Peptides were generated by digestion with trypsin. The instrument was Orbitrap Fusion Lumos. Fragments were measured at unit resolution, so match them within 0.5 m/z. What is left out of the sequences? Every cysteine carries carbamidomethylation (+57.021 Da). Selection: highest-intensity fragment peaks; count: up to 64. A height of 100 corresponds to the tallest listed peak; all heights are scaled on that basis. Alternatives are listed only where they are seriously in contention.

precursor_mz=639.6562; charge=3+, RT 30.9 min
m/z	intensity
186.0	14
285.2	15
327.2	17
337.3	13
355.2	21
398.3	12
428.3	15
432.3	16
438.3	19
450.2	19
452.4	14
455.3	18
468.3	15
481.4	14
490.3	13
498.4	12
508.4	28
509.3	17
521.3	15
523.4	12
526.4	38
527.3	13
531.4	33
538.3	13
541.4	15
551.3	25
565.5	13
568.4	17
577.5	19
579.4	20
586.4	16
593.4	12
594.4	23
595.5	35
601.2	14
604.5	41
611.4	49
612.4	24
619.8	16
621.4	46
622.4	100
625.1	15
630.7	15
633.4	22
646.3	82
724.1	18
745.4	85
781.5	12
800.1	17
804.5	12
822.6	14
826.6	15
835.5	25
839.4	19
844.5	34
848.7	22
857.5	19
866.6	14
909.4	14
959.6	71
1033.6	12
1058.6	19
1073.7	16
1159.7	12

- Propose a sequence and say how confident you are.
  GQLTAGETTVDVVDVQER - 0.99

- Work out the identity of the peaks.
  432.3 -> y3; 531.4 -> y4; 646.3 -> y5; 745.4 -> y6; 844.5 -> y7; 959.6 -> y8; 1058.6 -> y9; 1159.7 -> y10; 724.1 -> y13^2; 866.6 -> y16^2; 186.0 -> b2; 1073.7 -> b11

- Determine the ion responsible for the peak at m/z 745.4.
  m/z 745.4 is labelled y6, which refers to the last 6 residues (VDVQER), charge 1+.

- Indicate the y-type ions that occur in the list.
  y3, y4, y5, y6, y7, y8, y9, y10, y13 and y16.

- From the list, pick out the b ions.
  b2 and b11.